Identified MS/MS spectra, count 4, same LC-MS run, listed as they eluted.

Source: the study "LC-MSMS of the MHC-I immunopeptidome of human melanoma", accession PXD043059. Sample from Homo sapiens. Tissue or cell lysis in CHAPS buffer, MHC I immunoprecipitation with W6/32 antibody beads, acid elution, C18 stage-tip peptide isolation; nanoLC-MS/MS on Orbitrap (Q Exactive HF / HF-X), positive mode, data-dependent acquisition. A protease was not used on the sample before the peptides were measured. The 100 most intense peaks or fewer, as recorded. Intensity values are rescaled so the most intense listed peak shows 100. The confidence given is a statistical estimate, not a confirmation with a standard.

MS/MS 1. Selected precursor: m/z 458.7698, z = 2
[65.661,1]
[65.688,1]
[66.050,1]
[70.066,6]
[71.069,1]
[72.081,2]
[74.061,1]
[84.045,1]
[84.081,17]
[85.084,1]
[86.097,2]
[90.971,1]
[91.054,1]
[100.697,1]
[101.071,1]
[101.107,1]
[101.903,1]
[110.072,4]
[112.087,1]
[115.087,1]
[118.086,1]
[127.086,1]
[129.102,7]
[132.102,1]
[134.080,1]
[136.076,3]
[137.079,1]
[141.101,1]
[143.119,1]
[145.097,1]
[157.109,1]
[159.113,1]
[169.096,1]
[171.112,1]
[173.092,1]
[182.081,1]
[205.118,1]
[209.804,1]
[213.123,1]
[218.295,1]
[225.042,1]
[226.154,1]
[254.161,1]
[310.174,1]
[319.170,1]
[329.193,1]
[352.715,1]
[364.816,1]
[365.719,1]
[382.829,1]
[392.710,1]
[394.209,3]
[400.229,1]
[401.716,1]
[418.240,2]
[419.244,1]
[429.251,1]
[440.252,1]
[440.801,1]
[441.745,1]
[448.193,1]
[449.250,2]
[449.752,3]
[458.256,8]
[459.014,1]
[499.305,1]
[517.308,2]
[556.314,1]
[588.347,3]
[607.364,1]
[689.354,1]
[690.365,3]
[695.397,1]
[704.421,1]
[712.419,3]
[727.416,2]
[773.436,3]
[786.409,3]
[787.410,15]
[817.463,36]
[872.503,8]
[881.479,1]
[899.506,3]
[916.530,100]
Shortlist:
- TARAVGRSV (probable)
Bonds covered: 7 of 8; Species: Homo sapiens
What each peak is:
118.086  y1
205.118  y2
418.240  y4
517.308  y5
588.347  y6
173.092  b2
329.193  b3
400.229  b4
556.314  b6
712.419  b7
727.416  y7-NH3
695.397  b7-NH3
74.061  a1
145.097  a2
916.530  precursor
72.081  Imm-V
112.087  Imm-R-NH3
419.244  y4 iso1

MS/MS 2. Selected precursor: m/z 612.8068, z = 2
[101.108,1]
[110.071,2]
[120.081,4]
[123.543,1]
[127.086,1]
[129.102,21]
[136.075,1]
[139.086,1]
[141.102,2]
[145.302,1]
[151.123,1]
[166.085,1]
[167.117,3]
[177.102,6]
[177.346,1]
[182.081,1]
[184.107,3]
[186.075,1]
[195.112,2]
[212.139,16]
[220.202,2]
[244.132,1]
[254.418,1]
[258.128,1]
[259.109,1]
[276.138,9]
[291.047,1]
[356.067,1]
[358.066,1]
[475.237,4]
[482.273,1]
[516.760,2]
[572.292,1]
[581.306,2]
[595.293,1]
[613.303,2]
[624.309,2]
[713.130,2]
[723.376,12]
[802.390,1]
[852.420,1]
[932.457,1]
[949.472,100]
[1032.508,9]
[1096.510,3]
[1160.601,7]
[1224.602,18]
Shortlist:
- KM(ox)PEVRQSSF (secure)
Bonds covered: 6 of 9; Species: Homo sapiens
What each peak is:
166.085  y1
624.309  y5
723.376  y6
852.420  y7
949.472  y8
475.237  y8(2+)
1096.510  y9
276.138  b2
932.457  y8-NH3
1032.508  y9-CH4SO
212.139  b2-CH4SO
258.128  b2-H2O
259.109  b2-NH3
101.108  a1
1224.602  precursor
482.273  internal PEVR
120.081  Imm-F

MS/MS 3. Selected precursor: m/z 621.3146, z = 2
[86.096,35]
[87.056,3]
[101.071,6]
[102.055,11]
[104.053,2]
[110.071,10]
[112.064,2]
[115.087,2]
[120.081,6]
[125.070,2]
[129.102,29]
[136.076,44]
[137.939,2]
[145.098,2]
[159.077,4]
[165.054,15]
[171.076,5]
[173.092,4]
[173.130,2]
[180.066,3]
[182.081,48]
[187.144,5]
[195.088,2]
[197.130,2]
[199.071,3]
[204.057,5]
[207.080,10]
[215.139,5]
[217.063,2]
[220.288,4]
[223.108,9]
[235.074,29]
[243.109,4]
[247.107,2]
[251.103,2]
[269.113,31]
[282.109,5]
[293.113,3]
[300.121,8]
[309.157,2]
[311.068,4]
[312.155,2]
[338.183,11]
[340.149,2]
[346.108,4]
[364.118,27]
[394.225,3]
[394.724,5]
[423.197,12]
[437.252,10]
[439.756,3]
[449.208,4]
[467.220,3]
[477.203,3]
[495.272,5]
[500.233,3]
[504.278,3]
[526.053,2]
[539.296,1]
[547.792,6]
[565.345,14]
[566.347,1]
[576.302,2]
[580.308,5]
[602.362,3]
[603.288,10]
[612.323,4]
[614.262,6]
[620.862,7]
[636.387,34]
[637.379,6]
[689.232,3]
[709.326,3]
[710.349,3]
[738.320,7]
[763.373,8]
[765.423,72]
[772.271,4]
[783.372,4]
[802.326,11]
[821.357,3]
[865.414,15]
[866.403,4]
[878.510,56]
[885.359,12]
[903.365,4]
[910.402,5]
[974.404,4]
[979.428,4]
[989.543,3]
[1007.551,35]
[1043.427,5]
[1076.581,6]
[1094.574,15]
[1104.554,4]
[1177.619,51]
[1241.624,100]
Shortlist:
- M(ox)SEIEAKVRY (secure)
Bonds covered: 9 of 9; Species: Homo sapiens
What each peak is:
182.081  y1
338.183  y2
437.252  y3
565.345  y4
636.387  y5
765.423  y6
878.510  y7
439.756  y7(2+)
1007.551  y8
504.278  y8(2+)
1094.574  y9
547.792  y9(2+)
235.074  b2
364.118  b3
477.203  b4
989.543  y8-H2O
495.272  y8-H2O(2+)
1076.581  y9-H2O
171.076  b2-CH4SO
217.063  b2-H2O
300.121  b3-CH4SO
346.108  b3-H2O
207.080  a2
449.208  a4
1241.624  precursor
86.096  Imm-L/I
102.055  Imm-E
104.053  Imm-M
136.076  Imm-Y
566.347  y4 iso1

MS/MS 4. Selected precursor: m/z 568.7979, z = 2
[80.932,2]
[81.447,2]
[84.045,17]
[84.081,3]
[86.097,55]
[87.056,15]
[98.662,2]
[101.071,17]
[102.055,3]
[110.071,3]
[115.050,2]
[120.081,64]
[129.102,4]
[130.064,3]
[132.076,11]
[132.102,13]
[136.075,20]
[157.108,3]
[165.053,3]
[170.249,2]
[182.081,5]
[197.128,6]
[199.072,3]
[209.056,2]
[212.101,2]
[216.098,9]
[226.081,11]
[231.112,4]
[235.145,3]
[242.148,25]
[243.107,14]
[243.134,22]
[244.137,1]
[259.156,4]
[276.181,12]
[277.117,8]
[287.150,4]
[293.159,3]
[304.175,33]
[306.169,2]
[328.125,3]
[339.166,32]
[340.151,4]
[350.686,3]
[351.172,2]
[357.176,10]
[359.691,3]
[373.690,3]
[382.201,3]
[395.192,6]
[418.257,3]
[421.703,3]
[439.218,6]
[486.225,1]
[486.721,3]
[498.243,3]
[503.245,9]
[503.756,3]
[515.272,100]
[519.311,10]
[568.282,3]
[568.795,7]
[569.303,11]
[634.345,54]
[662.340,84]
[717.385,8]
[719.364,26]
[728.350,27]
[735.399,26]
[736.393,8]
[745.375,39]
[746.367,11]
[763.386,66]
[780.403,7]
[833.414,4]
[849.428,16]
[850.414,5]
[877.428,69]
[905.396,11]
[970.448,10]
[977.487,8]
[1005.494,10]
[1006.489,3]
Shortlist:
- RFPNFTNQL (secure)
Bonds covered: 6 of 8; Species: Homo sapiens
What each peak is:
132.102  y1
833.414  y7
304.175  b2
515.272  b4
662.340  b5
763.386  b6
382.201  b6(2+)
877.428  b7
439.218  b7(2+)
1005.494  b8
503.245  b8(2+)
242.148  y2-H2O
243.134  y2-NH3
357.176  y3-NH3
287.150  b2-NH3
498.243  b4-NH3
745.375  b6-H2O
746.367  b6-NH3
373.690  b6-NH3(2+)
276.181  a2
634.345  a5
977.487  a8
568.795  precursor(2+)
212.101  internal PN
216.098  internal TN
243.107  internal NQ
84.045  Imm-Q-NH3
86.097  Imm-L/I
87.056  Imm-N
101.071  Imm-Q
120.081  Imm-F
244.137  y2-NH3 iso1
1006.489  b8 iso1